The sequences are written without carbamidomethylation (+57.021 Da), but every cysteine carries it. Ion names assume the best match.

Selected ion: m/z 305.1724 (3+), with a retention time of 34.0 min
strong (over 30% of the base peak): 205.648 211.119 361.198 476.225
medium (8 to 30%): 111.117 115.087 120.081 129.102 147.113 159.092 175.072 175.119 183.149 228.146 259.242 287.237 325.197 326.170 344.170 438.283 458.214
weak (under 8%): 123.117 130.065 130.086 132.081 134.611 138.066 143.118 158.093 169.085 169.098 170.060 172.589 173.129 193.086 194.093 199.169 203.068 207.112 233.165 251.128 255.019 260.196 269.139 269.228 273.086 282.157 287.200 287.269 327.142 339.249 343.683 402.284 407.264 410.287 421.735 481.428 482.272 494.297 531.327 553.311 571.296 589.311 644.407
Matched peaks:
175.119 → y1 +R
361.198 → y2 +W
476.225 → y3 +D
589.311 → y4 +L
343.683 → y5++ +P
421.735 → y6++ +R
228.146 → b2 +AR
325.197 → b3 +P
438.283 → b4 +L
553.311 → b5 +D
158.093 → y1-NH3
344.170 → y2-NH3
172.589 → y2-NH3++
458.214 → y3-H2O
571.296 → y4-H2O
211.119 → b2-NH3
410.287 → a4
326.170 → int. PLD
482.272 → int. RPLD
159.092 → immonium W
Best hit: ARPLDWR (confident, 99%)
Modified residues: none
Formula: C41H64N14O10
Calculated mass: 912.4930 Da
Explained intensity: 54%
Cleavages seen: 6 of 6
Source protein: tRNA-splicing endonuclease subunit Sen34 (TSEN34, Q9BSV6)
Protein positions: 197-203

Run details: Species of origin: Homo sapiens. Proteolysis was carried out with trypsin. Ions fragmented via HCD.